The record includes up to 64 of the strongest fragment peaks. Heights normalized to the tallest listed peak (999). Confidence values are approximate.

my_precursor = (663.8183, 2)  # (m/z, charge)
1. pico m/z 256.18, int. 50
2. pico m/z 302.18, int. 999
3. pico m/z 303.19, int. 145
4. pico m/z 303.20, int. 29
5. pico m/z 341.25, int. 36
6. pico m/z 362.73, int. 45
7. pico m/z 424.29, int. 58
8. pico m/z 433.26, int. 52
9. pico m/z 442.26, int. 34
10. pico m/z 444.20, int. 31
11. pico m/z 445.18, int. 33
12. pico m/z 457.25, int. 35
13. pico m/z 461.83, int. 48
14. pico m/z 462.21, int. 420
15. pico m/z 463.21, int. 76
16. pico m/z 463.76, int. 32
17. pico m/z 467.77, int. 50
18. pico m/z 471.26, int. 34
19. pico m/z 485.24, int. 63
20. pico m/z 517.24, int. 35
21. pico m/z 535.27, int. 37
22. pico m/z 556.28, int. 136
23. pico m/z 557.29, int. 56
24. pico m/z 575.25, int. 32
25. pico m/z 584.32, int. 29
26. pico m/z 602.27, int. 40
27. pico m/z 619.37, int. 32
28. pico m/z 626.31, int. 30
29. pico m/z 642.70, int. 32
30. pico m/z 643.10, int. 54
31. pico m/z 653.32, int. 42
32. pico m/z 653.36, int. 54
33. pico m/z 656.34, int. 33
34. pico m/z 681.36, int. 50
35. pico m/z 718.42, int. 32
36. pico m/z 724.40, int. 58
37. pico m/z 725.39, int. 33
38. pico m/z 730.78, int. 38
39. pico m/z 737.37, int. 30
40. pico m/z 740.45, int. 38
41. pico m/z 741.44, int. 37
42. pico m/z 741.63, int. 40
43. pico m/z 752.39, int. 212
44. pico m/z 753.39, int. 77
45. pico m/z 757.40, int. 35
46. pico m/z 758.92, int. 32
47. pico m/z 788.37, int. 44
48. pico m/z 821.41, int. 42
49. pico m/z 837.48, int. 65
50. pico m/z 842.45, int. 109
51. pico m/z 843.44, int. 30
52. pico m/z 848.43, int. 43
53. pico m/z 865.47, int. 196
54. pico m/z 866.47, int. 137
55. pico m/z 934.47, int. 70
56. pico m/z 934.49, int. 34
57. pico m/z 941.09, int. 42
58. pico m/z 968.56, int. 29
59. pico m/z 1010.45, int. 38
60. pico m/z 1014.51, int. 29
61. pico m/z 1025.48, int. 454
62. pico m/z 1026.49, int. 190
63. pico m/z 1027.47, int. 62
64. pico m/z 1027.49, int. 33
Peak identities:
- 302.18: y2
- 1025.48: b9
- 462.21: y3
- 752.39: b7
- 865.47: b8
- 1026.49: b9 iso1
- 866.47: b8 iso1
- 556.28: b5
- 463.21: y3 iso1
- 837.48: a8
- 724.40: a7
- 424.29: b4-H2O
- 653.36: b6
- 848.43: b8-NH3
- 442.26: b4
- 575.25: y4
- 444.20: y3-H2O
Plausible peptides:
1. APIC(+57.02)NPVLC(+57.02)PW: 0.99
Modified residues: carbamidomethylation on C4 and carbamidomethylation on C9 | Mass error: -3.0 ppm | Share of listed intensity explained: 61% | Backbone bonds with an ion: 6 of 10 | Taxon: Homo sapiens

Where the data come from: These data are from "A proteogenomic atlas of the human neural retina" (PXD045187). The origin of the sample is Homo sapiens. Experimental condition: material: neural retina; clinical group: healthy (no visual impairment). The protein sample was treated with chymotrypsin for digestion. Note that the instrument was timsTOF Pro 2. Fragments were measured at unit resolution, so match them within 0.5 m/z.